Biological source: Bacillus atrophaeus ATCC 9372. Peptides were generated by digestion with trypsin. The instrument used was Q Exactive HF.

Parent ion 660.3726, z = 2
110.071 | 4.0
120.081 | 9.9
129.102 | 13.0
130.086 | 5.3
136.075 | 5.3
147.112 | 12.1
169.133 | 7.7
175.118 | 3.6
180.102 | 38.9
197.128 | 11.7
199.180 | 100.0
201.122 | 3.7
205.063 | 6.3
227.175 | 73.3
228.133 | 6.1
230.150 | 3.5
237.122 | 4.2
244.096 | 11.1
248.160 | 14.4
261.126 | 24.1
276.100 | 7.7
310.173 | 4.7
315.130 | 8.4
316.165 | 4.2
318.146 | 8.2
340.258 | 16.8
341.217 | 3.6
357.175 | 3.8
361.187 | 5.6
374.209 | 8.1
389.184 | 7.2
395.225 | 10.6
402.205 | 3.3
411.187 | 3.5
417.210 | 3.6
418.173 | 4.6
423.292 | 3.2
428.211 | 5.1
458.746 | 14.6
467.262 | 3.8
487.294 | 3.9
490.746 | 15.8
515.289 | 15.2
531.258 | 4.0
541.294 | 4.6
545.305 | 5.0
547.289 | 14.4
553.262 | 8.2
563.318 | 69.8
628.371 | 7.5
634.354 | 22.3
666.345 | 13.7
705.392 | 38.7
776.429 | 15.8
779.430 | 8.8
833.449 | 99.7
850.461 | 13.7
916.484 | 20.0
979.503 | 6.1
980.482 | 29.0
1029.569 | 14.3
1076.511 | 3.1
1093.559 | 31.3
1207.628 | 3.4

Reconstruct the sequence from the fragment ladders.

Converting the precursor at m/z 660.3726 (2+) to neutral mass gives 1318.731 Da.

y series, reading in from the C-terminus, initial value water plus a proton (19.018):
y1 147.112: +128.094 = K
y2 248.160: +101.048 = T
y3 395.225: +147.065 = F
y5 563.318: +168.093 = a gap (could be A + P, in either order)
y6 634.354: +71.036 = A
y7 705.392: +71.038 = A
y8 776.429: +71.037 = A
y9 833.449: +57.020 = G
y10 980.482: +147.033 = M(+15.99)
y11 1093.559: +113.077 = L/I
Remaining mass between the last y ion and MH+: 226.18 = tentatively L/I + L/I

For the b series, read from the N-terminus and start from a proton (1.007):
b2 227.175: +226.168 = tentatively L/I + L/I
b3 340.258: +113.083 = L/I
b4 487.294: +147.036 = M(+15.99)

Partial sequence: <226.168>LM(ox)GAAA<168.093>FTK. Mass does not tell L from I, so L stands for either.

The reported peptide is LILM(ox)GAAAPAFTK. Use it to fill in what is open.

The gap of 226.168 is LI, calculated 226.168.
The gap of 168.093 is PA, calculated 168.090.
Its calculated mass is 1318.732 Da, and the precursor gives 1318.731.

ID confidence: 99%
What each peak is: 147.112 y1, 248.160 y2, 395.225 y3, 563.318 y5, 634.354 y6, 705.392 y7, 776.429 y8, 833.449 y9, 980.482 y10, 490.746 y10^2+, 1093.559 y11, 547.289 y11^2+, 227.175 b2, 340.258 b3, 487.294 b4, 129.102 y1-18, 130.086 y1-17, 230.150 y2-18, 545.305 y5-18, 916.484 y10-64, 458.746 y10-64^2+, 1029.569 y11-64, 515.289 y11-64^2+, 423.292 b4-64, 199.180 a2, 628.371 p-64^2+, 205.063 M(ox)G internal, 261.126 LM(ox) internal, 276.100 M(ox)GA internal, 316.165 PAF internal, 318.146 LM(ox)G internal, 374.209 ILM(ox) internal, 389.184 LM(ox)GA internal, 417.210 PAFT internal, 120.081 immonium F